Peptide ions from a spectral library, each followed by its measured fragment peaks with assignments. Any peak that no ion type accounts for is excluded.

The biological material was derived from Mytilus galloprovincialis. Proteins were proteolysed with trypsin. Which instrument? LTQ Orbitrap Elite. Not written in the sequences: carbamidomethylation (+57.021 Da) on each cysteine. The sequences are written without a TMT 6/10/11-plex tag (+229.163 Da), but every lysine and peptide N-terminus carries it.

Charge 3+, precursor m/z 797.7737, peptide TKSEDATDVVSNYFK
120.081 5 immonium F
136.076 4 immonium Y
230.170 60 cleaved tag
331.218 2 b1
376.276 36 y1
523.344 19 y2
545.808 3 b6++
645.339 3 b8-NH3++
686.407 9 y3
787.421 3 b11-H2O++
800.452 7 y4
887.483 20 y5
968.548 2 y6-H2O
986.543 6 y6
1019.567 29 b5
1191.660 5 b7
1306.691 100 b8
1405.758 10 b9
ID confidence: secure

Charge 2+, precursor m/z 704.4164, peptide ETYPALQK
136.076 4 immonium Y
230.170 100 cleaved tag
282.182 8 PAL internal
331.219 24 a1
332.161 2 YPA internal
359.213 41 b1
376.276 30 y1
410.239 5 PALQ internal
432.266 19 a2
442.250 5 b2-H2O
460.261 48 b2
487.306 5 y2-NH3
504.335 18 y2
595.329 33 a3
605.315 5 b3-H2O
617.418 12 y3
623.324 41 b3
688.456 9 y4
720.376 8 b4
763.419 6 a5
785.507 46 y5
791.413 22 b5
876.505 4 a6
904.500 6 b6
948.572 6 y6
1049.619 5 y7
1407.825 10 parent
ID confidence: secure

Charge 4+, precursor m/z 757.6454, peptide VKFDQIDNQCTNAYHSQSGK
101.070 5 immonium Q
110.071 68 immonium H
133.043 5 immonium C(cam)
136.076 24 immonium Y
230.170 91 cleaved tag
301.244 5 a1
329.239 7 b1
343.753 4 b2++
376.128 4 CTN internal
376.276 17 y1
427.737 10 y6-H2O++
433.297 24 y2
436.743 8 y6++
520.329 45 y3
620.360 4 KFD internal
631.358 9 y4-NH3
648.387 30 y4
686.495 4 b2
701.397 5 b8-NH3++
717.409 6 y5-H2O
735.420 90 y5
872.478 32 y6
948.591 100 b4
1035.536 4 y7
1076.642 55 b5
1161.742 18 a6
1189.728 30 b6
1304.760 84 b7
1418.790 52 b8
1518.857 13 a9
1546.860 34 b9
1678.894 10 a10
1706.904 9 b10
1921.982 16 b12
ID confidence: secure

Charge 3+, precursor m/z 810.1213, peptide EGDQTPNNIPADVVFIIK
230.169 54 cleaved tag
284.124 57 PAD internal
326.146 29 PNN internal
376.276 63 y1
383.194 38 PADV internal
489.361 39 y2
531.261 44 b3
602.445 27 y3
659.318 33 b4
742.355 31 b5-H2O
749.513 62 y4
760.365 100 b5
848.585 24 y5
971.461 22 b7
1085.504 54 b8
ID confidence: secure

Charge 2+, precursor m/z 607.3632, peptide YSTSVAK
136.075 4 immonium Y
230.170 100 cleaved tag
365.239 15 a1
376.276 19 y1
393.234 23 b1
447.313 21 y2
452.271 3 a2
480.266 7 b2
546.380 8 y3
553.317 5 a3
581.313 8 b3
633.413 11 y4
640.347 3 a4
650.335 5 b4-H2O
668.344 22 b4
734.455 4 y5
739.419 8 a5
749.398 3 b5-H2O
767.413 11 b5
821.495 10 y6
838.450 8 b6
1213.714 21 parent
ID confidence: secure